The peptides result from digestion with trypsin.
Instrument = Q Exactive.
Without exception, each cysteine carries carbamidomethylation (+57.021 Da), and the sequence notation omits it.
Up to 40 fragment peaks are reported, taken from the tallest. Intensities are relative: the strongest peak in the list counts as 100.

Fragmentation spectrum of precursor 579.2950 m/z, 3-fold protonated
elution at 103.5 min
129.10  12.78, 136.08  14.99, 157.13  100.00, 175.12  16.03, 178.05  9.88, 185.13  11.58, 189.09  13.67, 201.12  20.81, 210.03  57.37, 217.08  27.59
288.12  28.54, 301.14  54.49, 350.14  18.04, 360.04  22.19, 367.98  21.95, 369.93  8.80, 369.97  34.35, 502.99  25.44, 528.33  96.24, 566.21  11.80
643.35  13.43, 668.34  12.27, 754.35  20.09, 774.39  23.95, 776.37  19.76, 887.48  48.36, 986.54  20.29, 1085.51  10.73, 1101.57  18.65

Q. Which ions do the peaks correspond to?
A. Imm-Y = 136.08, a2 = 157.13, y1 = 175.12, b2 = 185.13, internal SE-CO = 189.09, internal IS = 201.12, internal SE = 217.08, internal SEA = 288.12, internal AYD = 350.14, y4 = 528.33, y5 = 643.35, y11(2+) = 668.34, y6 = 774.39, y13(2+) = 776.37, y7 = 887.48, y8 = 986.54, y9 = 1101.57

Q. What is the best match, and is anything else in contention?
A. AISEAYDVLMDPQKR - 99%

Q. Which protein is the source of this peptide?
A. Putative heat shock protein (C3747_41g239, A0A2V2WYV3, Trypanosoma cruzi), residues 92 to 106; it is shared, with other genes numbering 2.